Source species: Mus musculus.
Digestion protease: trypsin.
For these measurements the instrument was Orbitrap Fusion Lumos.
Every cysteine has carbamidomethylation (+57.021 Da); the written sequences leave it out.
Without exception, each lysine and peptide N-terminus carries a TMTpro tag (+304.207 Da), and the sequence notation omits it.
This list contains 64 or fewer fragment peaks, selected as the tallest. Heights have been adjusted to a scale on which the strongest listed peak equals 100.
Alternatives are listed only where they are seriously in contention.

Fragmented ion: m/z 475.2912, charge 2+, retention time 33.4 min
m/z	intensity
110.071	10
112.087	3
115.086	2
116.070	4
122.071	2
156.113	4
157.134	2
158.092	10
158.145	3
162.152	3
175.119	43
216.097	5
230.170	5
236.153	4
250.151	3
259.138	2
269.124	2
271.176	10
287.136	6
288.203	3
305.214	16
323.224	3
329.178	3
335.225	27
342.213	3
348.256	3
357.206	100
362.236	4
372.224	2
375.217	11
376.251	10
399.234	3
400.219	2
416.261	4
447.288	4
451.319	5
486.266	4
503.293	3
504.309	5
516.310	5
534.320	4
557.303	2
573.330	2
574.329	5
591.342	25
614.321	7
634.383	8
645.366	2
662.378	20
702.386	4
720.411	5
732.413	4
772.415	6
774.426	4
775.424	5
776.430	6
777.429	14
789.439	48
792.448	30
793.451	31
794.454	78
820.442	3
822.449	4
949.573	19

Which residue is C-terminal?
Arginine, symbol R.

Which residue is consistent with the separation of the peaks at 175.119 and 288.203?
Gap: 113.084 | Match: leucine or isoleucine (L/I) | Residue mass: 113.084

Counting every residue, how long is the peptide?
The peptide is 7 residues long.

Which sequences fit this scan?
AASGALR
Chance of being right: 99%

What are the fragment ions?
112.087 is imm(R-NH3), 158.092 is y1-NH3, 175.119 is y1, 216.097 is ASG internal, 271.176 is y2-NH3, 287.136 is ASGA internal, 288.203 is y2, 305.214 is whole tag, 329.178 is SGAL internal, 342.213 is y3-NH3, 348.256 is a1, 376.251 is b1, 399.234 is y4-NH3, 416.261 is y4, 447.288 is b2, 486.266 is y5-NH3, 503.293 is y5, 516.310 is b3-H2O, 534.320 is b3, 557.303 is y6-NH3, 573.330 is b4-H2O, 574.329 is y6, 591.342 is b4, 634.383 is a5, 662.378 is b5, 949.573 is prec

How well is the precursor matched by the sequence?
The m/z should be 475.2911 in theory, so the error is +0.1 ppm.

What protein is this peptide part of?
Catenin delta-1 (Ctnnd1, P30999), residues 729 to 735; number of other genes with the same peptide: 1.